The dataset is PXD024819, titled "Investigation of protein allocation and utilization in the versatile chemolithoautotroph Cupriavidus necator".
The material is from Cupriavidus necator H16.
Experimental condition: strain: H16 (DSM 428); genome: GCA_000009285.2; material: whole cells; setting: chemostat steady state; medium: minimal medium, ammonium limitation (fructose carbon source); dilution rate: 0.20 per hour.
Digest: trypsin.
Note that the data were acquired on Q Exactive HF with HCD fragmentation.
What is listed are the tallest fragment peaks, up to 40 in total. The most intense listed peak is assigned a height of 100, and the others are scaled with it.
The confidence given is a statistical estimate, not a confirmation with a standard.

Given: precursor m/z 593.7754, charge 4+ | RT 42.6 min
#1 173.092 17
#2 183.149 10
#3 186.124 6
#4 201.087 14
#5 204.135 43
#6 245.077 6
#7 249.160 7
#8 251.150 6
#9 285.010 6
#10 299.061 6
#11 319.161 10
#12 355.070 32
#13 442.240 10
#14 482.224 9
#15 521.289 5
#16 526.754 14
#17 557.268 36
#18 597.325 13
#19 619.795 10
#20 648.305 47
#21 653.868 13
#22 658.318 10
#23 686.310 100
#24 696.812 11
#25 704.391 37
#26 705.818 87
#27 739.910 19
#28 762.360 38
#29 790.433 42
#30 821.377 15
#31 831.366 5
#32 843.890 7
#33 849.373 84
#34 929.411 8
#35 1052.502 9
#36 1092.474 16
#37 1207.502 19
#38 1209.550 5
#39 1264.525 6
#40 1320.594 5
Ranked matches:
* REGVDEYIDGWGDRIEYDGK 99%
Modifications: none
Explained intensity: 67%
Bonds covered: 11 of 19
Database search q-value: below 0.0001
Protein: Lipopolysaccharide export system protein LptA (lptA, Q0KEN2)
Protein's organism: Cupriavidus necator
Observed mass: 2371.072 Da
Stretches of unproven order: R1-V4, G12-E16, G19-K20
Marked peaks: y2 (204.135), y3 (319.161), y4 (482.224), y9 (1052.502), y9++ (526.754), y10++ (619.795), y11++ (648.305), y12++ (705.818), y13++ (762.360), y14++ (843.890), b4 (442.240), b5 (557.268), b6 (686.310), b7 (849.373), b11 (1320.594), y2-H2O (186.124), y12-H2O++ (696.812), b7-H2O (831.366), a6 (658.318), a7 (821.377), internal-DE (245.077)